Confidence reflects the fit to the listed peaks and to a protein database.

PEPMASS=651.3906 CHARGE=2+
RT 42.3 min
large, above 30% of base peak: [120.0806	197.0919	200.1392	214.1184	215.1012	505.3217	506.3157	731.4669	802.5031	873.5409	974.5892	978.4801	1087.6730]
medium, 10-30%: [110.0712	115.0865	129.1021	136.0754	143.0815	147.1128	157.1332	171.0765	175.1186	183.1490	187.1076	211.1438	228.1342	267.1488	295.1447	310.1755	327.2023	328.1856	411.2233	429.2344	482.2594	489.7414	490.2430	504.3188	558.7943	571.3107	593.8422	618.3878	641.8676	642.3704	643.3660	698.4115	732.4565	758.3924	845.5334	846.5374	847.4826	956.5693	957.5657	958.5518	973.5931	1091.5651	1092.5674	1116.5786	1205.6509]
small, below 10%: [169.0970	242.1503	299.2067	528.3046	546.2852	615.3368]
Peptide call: [Delta:H(2)C(2)]-TSLTAAITSVLAK 85%
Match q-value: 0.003
Taxon: Akkermansia muciniphila
Fragment ions: 974.5892 y10, 873.5409 y9, 802.5031 y8, 200.1392 y2-H2O, 215.1012 b2, 731.4669 y7, 1087.6730 y11, 197.0919 b2-H2O, 143.0815 internal AA, 618.3878 y6, 411.2233 b4-H2O, 310.1755 b3-H2O, 129.1021 y1-H2O, 187.1076 a2, 957.5657 y10-NH3, 482.2594 b5-H2O, 328.1856 b3, 429.2344 b4, 147.1128 y1, 956.5693 y10-H2O, 115.0865 internal AA-CO, 571.3107 b6

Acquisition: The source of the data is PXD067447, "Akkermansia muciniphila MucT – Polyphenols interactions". Organism of origin: Akkermansia muciniphila ATCC BAA-835. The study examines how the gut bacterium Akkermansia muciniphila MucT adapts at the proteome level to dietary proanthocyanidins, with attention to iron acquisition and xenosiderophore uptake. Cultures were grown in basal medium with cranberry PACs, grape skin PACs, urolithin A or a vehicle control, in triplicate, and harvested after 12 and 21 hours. The sample: strain: MucT (ATCC BAA-835); material: cells; medium: basal medium; treatment: vehicle control; time: 21 h. Protease: trypsin. MS2 spectra: HCD, acquired on Orbitrap Exploris 480.